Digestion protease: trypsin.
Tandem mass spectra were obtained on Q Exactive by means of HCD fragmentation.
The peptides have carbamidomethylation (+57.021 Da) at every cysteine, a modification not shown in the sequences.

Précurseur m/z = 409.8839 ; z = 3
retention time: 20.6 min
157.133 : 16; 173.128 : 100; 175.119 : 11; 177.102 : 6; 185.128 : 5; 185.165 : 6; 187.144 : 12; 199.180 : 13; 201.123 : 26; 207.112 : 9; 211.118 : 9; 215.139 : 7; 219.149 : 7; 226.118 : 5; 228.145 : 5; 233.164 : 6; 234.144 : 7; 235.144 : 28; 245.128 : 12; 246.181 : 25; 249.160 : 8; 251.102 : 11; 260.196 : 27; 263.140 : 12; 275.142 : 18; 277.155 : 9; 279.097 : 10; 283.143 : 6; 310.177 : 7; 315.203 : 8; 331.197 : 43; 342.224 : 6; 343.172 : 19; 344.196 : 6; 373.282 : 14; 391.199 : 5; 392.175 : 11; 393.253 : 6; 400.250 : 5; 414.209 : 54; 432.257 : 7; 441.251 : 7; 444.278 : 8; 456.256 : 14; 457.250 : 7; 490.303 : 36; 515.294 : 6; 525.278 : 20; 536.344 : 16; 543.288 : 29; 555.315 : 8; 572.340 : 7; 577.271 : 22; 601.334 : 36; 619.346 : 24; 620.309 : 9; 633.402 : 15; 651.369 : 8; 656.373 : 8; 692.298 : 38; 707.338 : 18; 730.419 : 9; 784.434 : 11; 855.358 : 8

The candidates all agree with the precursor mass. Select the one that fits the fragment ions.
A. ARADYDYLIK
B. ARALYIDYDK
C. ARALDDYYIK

(A)
b and y ions matched in the spectrum: 10 for A, 1 for B and 2 for C.

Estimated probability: 0.99
Annotation: y3²⁺ 187.14, b2-NH3 211.12, b2 228.15, y2 260.20, internal RAD 343.17, y3 373.28, b4 414.21, y4 536.34, b5 577.27, y5 651.37, b6 692.30, b7 855.36